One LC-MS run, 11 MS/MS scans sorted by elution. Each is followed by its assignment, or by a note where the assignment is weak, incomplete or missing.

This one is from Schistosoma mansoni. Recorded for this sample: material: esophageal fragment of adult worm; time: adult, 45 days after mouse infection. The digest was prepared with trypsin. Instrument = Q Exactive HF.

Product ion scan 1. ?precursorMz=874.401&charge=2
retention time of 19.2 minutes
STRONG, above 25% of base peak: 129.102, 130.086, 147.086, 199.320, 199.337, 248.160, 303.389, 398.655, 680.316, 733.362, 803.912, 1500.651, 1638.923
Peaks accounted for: 248.16 (y2), 680.32 (y6), 1500.65 (b14), 129.10 (y1-H2O), 130.09 (y1-NH3)
Possible peptides:
1. RPVPEGESSESSEETK - tentative

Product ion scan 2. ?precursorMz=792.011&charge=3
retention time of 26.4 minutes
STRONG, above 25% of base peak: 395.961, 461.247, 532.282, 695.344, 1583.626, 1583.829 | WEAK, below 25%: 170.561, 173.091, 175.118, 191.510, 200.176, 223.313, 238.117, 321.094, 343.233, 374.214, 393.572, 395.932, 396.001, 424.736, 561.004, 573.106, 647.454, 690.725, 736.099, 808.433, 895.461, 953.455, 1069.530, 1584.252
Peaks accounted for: 175.12 (y1), 374.21 (y4), 461.25 (y5), 532.28 (y6), 695.34 (y7), 808.43 (y8), 895.46 (y9), 1069.53 (y11), 173.09 (b2)
Possible peptides:
1. TAM[+15.9949]SQNEHSSTDSSSLYASGAAR - fairly confident
Elemental formula: C93H148N30O41S
Calculated mass: 2373.0139 Da
Bond coverage: 9 of 22
Species: Schistosoma mansoni

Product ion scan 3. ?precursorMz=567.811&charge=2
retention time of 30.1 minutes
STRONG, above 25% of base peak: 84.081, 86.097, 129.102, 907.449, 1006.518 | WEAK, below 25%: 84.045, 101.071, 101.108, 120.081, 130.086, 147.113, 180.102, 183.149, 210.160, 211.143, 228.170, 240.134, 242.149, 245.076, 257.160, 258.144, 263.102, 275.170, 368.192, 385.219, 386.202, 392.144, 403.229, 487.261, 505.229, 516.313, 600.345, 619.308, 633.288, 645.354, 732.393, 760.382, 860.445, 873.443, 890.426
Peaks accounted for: 147.11 (y1), 275.17 (y2), 403.23 (y3), 516.31 (y4), 645.35 (y5), 760.38 (y6), 907.45 (y7), 1006.52 (y8), 228.17 (b2), 619.31 (b5), 732.39 (b6), 860.45 (b7), 129.10 (y1-H2O), 130.09 (y1-NH3), 257.16 (y2-H2O), 258.14 (y2-NH3), 385.22 (y3-H2O), 386.20 (y3-NH3), 890.43 (y7-NH3), 210.16 (b2-H2O), 211.14 (b2-NH3), 101.11 (a1), 242.15 (int IQ), 245.08 (int DE), 263.10 (int FD), 392.14 (int FDE), 505.23 (int FDEI), 84.05 (imm(E-H2O)), 84.08 (imm(K-NH3)), 86.10 (imm(L/I)), 101.07 (imm(Q)), 120.08 (imm(F))
Possible peptides:
1. KVFDEIQQK - confident
Elemental formula: C51H83N13O16
Calculated mass: 1133.6081 Da
Bond coverage: 8 of 8

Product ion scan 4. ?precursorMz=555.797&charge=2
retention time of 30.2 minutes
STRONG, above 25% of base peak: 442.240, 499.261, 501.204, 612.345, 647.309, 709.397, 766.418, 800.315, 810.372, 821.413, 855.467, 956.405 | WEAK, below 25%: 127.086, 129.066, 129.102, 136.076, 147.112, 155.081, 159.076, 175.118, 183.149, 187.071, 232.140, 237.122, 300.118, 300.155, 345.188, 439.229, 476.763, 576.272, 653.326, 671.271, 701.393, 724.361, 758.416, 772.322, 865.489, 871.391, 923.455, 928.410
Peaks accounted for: 175.12 (y1), 232.14 (y2), 701.39 (y7), 758.42 (y8), 855.47 (y9), 476.76 (y10++), 159.08 (b2)
Possible peptides:
1. TGPPGPAITSGR - fairly confident
Elemental formula: C47H79N15O16
Calculated mass: 1109.5829 Da
Bond coverage: 6 of 11
Species: Schistosoma mansoni
Apparently also in the isolation window: DAIYANTEGR, charge 2, m/z 555.26; its peaks: 187.07 (b2), 300.16 (b3), 576.27 (y5), 647.31 (y6), 810.37 (y7), 923.46 (y8)

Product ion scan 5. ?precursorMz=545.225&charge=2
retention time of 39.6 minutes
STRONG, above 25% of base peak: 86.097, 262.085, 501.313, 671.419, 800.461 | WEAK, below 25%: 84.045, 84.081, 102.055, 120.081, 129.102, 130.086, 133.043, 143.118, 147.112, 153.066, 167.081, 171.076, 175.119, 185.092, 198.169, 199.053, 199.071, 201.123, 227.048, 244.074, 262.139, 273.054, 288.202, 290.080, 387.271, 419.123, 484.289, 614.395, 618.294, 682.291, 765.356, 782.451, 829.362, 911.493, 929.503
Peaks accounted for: 147.11 (y1), 262.14 (y2), 682.29 (y5), 829.36 (y6), 129.10 (y1-H2O), 130.09 (y1-NH3), 618.29 (y5-CH4SO), 765.36 (y6-CH4SO), 102.06 (a1), 84.05 (imm(E-H2O)), 84.08 (imm(K-NH3)), 86.10 (imm(L/I)), 120.08 (imm(F)), 133.04 (imm(C(cam)))
Possible peptides:
1. EMFC[+57.0215]M[+15.9949]IDK - confident
Elemental formula: C45H72N10O15S3
Calculated mass: 1088.4341 Da
Bond coverage: 4 of 7
Species: Schistosoma mansoni
Apparently also in the isolation window: C[+57.0215]EEGINVLR, charge 2, m/z 545.27; its peaks: 175.12 (y1), 288.20 (y2), 290.08 (b2), 387.27 (y3), 419.12 (b3), 501.31 (y4), 614.40 (y5), 671.42 (y6), 800.46 (y7), 929.50 (y8)

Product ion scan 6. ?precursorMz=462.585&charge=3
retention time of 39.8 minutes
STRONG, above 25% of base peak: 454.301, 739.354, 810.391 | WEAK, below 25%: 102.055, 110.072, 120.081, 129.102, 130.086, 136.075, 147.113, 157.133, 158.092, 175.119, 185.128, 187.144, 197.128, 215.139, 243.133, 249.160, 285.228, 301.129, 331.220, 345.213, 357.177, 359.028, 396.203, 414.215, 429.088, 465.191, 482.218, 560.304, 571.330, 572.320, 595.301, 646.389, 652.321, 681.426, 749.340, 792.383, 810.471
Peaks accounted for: 147.11 (y1), 345.21 (y3), 560.30 (y5), 301.13 (b2), 414.22 (b3), 129.10 (y1-H2O), 130.09 (y1-NH3), 396.20 (b3-H2O), 102.06 (imm(E)), 110.07 (imm(H)), 136.08 (imm(Y))
Possible peptides:
1. HYLIEAVNTPTK - fairly confident
Elemental formula: C63H100N16O19
Calculated mass: 1384.7351 Da
Bond coverage: 5 of 11
Apparently also in the isolation window: IASGIC[+57.0215]FR, charge 2, m/z 462.24; its peaks: 175.12 (y1), 185.13 (b2), 482.22 (y3), 595.30 (y4), 652.32 (y5), 739.35 (y6), 810.39 (y7)

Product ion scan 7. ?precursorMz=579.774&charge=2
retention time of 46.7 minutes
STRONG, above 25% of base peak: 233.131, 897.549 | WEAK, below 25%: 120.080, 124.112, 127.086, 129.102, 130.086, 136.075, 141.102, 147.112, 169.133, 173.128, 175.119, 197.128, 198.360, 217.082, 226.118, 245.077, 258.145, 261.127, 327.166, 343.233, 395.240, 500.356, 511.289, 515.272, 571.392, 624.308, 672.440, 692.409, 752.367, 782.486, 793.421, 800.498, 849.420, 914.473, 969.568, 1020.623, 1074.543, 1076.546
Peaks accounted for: 147.11 (y1), 343.23 (y3), 914.47 (y8), 245.08 (b2), 129.10 (y1-H2O), 130.09 (y1-NH3), 217.08 (a2)
Possible peptides:
1. DENGDWVPVK - fairly confident
Elemental formula: C51H75N13O18
Calculated mass: 1157.5353 Da
Bond coverage: 3 of 9
Apparently also in the isolation window: M[+15.9949]IPQTALVIR, charge 2, m/z 579.34; its peaks: 175.12 (y1), 261.13 (b2), 500.36 (y4), 571.39 (y5), 672.44 (y6), 800.50 (y7), 897.55 (y8)

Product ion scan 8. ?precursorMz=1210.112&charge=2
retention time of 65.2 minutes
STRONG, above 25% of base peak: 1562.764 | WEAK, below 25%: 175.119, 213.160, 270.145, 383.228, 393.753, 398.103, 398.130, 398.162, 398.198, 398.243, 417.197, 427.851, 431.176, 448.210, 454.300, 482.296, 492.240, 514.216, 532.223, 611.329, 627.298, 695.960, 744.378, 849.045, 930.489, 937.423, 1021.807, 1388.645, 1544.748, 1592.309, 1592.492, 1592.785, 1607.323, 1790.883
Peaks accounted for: 175.12 (y1), 492.24 (y4), 937.42 (y9), 1562.76 (y15), 1790.88 (y17), 213.16 (b2), 744.38 (b7), 1544.75 (y15-H2O), 383.23 (b4-H2O), 482.30 (b5-H2O), 417.20 (int TSVE), 431.18 (int SVED)
Possible peptides:
1. VITSVEDIPSNTLLGSSVDTTDR - fairly confident
Elemental formula: C101H171N27O41
Calculated mass: 2418.2126 Da
Bond coverage: 7 of 22

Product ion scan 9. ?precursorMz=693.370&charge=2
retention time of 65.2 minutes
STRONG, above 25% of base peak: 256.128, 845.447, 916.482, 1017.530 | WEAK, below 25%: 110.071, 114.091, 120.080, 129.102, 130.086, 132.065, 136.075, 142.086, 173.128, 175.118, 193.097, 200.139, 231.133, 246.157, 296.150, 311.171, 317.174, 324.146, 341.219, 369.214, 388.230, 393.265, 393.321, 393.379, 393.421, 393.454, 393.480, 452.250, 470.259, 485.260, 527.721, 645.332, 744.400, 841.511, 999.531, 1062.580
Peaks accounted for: 175.12 (y1), 246.16 (y2), 388.23 (y4), 645.33 (y6), 744.40 (y7), 845.45 (y8), 916.48 (y9), 1017.53 (y10), 142.09 (b1), 256.13 (b2), 369.21 (b3), 470.26 (b4), 452.25 (b4-H2O), 114.09 (a1), 341.22 (a3)
Possible peptides:
1. [+42.0106]-VNLTATVQEAAAR - confident
Elemental formula: C58H100N18O21
Calculated mass: 1384.7310 Da
Bond coverage: 10 of 12
Species: Schistosoma mansoni

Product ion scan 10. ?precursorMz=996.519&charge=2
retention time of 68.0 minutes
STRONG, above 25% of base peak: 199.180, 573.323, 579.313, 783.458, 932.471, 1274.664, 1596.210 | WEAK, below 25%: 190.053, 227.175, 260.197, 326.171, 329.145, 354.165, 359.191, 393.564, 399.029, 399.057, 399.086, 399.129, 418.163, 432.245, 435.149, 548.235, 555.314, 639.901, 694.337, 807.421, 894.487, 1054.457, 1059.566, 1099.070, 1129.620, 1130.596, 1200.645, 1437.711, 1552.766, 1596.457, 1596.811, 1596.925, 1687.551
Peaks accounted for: 573.32 (y5), 783.46 (y7), 1059.57 (y9), 1130.60 (y10), 1274.66 (y12), 1437.71 (y13), 1552.77 (y14), 227.18 (b2), 555.31 (b5), 359.19 (y3-H2O), 894.49 (y8-H2O), 199.18 (a2), 326.17 (int PVE), 329.15 (int VND)
Possible peptides:
1. LLVNDYGSAFEPLPVETK - fairly confident
Elemental formula: C92H142N20O29
Calculated mass: 1991.0252 Da
Bond coverage: 8 of 17
Species: Schistosoma mansoni

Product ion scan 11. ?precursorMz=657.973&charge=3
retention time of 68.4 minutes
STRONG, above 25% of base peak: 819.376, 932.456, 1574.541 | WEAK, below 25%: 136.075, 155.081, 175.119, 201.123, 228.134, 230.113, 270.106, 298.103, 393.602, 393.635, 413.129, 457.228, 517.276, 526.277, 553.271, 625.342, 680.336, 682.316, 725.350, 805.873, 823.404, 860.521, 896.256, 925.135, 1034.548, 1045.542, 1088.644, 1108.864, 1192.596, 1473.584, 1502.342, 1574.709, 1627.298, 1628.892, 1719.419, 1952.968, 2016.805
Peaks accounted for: 175.12 (y1), 553.27 (y5), 682.32 (y6), 819.38 (y7), 932.46 (y8), 1045.54 (y9), 1192.60 (y10), 298.10 (b3-H2O), 413.13 (b4-H2O), 136.08 (imm(Y))
Possible peptides:
1. [+42.0106]-GTDDYSVFLLHEGSYAR - fairly confident
Elemental formula: C88H126N22O30
Calculated mass: 1970.9010 Da
Bond coverage: 7 of 16
Species: Schistosoma mansoni
Apparently also in the isolation window: HFIQVESVPLVSEFSQK, charge 3, m/z 658.68; its peaks: 526.28 (b4), 625.34 (b5), 725.35 (y6), 1034.55 (y9)